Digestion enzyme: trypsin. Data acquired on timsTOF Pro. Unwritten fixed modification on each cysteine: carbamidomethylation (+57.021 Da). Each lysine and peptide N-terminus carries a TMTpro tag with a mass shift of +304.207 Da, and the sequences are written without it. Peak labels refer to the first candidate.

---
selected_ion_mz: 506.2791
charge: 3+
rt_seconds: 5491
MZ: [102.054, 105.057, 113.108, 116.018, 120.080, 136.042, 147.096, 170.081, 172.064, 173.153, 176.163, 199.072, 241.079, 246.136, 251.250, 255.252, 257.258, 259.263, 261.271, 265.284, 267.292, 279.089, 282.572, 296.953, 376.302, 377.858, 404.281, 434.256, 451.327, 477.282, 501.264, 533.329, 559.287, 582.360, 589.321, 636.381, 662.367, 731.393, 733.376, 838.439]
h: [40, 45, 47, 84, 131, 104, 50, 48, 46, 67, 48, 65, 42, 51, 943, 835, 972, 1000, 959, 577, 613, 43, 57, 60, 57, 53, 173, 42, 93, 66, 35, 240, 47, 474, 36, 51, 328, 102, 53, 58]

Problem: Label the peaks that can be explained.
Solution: y1 +K (451.327) | y2 +M (582.360) | b1 +V (404.281) | b2 +E (533.329) | b3 +E (662.367) | y4-NH3 (838.439) | imm. E (102.054)

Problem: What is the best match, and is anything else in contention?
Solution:
1) VEECIMK 0.90

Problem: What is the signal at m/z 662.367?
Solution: The peak at m/z 662.367 is assigned to b3, which represents the first 3 residues (VEE), charge 1+.